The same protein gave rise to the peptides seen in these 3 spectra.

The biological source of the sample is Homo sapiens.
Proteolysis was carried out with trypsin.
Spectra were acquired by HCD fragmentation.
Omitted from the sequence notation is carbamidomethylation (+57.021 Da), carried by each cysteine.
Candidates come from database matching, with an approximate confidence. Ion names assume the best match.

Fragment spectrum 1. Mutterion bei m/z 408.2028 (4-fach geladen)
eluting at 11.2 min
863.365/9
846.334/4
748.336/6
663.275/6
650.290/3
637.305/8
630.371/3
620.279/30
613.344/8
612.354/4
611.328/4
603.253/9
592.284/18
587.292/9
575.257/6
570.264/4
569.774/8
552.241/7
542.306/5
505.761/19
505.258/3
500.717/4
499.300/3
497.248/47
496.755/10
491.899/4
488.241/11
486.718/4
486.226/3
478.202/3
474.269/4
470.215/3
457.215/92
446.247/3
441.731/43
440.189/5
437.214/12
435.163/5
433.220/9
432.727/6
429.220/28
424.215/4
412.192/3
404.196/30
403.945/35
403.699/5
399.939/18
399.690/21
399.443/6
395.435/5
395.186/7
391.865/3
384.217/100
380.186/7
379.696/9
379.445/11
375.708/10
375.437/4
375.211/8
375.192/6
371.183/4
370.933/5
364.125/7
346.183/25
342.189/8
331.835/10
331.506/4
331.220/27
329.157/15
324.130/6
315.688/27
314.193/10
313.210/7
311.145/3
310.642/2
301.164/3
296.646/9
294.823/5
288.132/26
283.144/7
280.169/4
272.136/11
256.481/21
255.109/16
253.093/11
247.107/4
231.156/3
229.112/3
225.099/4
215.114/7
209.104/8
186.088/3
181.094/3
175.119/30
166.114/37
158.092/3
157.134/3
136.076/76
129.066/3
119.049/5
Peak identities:
y1	175.12
y2	331.22
y2^2	166.11
y3	446.25
y4^2	280.17
y5	630.37
y5^2	315.69
y6^2	384.22
y6^3	256.48
y7^2	441.73
y7^3	294.82
y8^2	505.76
y9^2	587.29
y9^3	391.87
y12^4	379.45
b2	272.14
b3	329.16
b4	457.22
b4^2	229.11
b5	620.28
b5^2	310.64
b6	748.34
b7	863.37
b8^2	500.72
b11^2	650.29
y1-NH3	158.09
y2-H2O	313.21
y2-NH3	314.19
y3-NH3	429.22
y3-NH3^2	215.11
y4-NH3	542.31
y5-H2O	612.35
y5-NH3	613.34
y6-H2O^2	375.21
y6-NH3^2	375.71
y7-H2O^2	432.73
y7-NH3^2	433.22
y8-H2O^2	496.76
y8-NH3^2	497.25
b2-NH3	255.11
b3-H2O	311.15
b4-NH3	440.19
b5-NH3	603.25
b7-NH3	846.33
a3	301.16
a5	592.28
precursor-H2O^4	403.70
precursor-NH3^4	403.95
internal GQ	186.09
internal HA	209.10
internal DH-CO	225.10
internal DH	253.09
internal DHA	324.13
internal RGQ	342.19
internal DHAI	437.21
imm Y	136.08
y12^4 M+1	379.70
precursor-NH3^4 M+1	404.20
Candidate: DRGQYQDHAIDRR
Confidence: 0.99

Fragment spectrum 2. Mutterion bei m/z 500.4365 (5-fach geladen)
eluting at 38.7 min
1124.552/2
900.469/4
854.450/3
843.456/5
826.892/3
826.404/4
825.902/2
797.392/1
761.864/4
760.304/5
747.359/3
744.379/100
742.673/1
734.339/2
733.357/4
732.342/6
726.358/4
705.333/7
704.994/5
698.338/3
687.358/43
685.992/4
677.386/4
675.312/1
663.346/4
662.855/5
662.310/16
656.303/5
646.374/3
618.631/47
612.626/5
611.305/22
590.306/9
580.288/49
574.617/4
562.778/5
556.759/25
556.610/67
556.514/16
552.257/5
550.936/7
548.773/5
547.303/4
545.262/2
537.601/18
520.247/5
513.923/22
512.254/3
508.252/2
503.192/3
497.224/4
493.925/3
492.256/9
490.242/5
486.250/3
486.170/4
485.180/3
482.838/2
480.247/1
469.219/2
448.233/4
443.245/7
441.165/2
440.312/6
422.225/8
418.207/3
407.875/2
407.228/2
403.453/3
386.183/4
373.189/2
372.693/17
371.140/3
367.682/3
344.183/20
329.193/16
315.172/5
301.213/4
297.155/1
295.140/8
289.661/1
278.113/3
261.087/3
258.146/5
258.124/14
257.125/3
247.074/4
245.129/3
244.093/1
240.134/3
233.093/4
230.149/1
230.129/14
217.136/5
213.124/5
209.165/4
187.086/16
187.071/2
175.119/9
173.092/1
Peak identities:
y1	175.12
y4	418.21
y6	732.34
y8^2	480.25
y9^2	548.77
y12^3	490.24
y13^3	513.92
y14^3	537.60
y15^3	556.61
y16^3	580.29
y17^3	618.63
y18^3	662.31
y19^3	685.99
y20^3	704.99
b2	258.12
b3	386.18
b7	760.30
y13-NH3^2	761.86
y14-NH3^2	797.39
y15-NH3^2	825.90
a2	230.13
internal DAG	244.09
internal QGA	257.13
y20^3 M+1	705.33
Candidate: AWQGAMDAGAASREHARWQGGER
Confidence: 0.99

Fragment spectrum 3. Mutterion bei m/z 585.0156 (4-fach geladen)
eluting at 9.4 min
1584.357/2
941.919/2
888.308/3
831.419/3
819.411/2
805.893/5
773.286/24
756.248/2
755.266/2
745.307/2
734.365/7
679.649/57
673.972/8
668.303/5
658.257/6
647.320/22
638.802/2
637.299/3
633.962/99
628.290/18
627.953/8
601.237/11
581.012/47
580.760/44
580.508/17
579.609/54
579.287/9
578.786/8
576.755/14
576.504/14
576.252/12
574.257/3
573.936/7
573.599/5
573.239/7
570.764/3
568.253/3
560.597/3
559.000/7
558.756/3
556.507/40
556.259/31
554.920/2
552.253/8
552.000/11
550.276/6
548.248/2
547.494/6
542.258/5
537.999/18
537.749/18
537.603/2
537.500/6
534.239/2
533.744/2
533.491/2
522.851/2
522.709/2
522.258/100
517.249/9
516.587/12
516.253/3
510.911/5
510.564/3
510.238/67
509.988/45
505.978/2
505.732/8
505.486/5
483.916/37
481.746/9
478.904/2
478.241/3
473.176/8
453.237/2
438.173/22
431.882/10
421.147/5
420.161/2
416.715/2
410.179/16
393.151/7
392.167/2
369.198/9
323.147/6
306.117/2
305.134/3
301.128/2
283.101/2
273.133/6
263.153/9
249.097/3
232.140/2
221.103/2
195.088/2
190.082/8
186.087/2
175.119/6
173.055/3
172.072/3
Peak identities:
y1	175.12
y2	232.14
y3	369.20
y4^2	263.15
y8^2	453.24
y9^2	481.75
y10^2	550.28
y11^2	578.79
y12^2	647.32
y12^3	431.88
y13^3	483.92
y14^3	522.26
y15^3	560.60
y16^3	579.61
y17^3	633.96
y18^3	679.65
y18^4	509.99
y20^4	556.26
b2	173.06
b4	438.17
b5	601.24
b6	658.26
b7	773.29
b8	888.31
b9^2	522.71
b14^2	745.31
y6-NH3	734.37
y7-NH3	831.42
y12-NH3^2	638.80
y17-NH3^2	941.92
b3-H2O	283.10
b4-H2O	420.16
b4-NH3	421.15
b7-H2O	755.27
b7-NH3	756.25
a4	410.18
a5	573.24
precursor-H2O^4	580.51
precursor-NH3^4	580.76
internal GQ	186.09
internal HG	195.09
internal HY-CO	273.13
internal HY	301.13
internal GQH	323.15
internal HYGD	473.18
y18^4 M+1	510.24
y20^4 M+1	556.51
y11^2 M+1	579.29
precursor-NH3^4 M+1	581.01
Candidate: DGQHYGDDRHGHGGPPERHGR
Confidence: 0.99

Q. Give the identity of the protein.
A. Scaffold attachment factor B2 (SAFB2, Q14151).

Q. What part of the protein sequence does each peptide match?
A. DRGQYQDHAIDRR (772-784), DGQHYGDDRHGHGGPPERHGR (796-816), AWQGAMDAGAASREHARWQGGER (861-883).

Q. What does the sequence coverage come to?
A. 6%, that is 57 of 953 residues.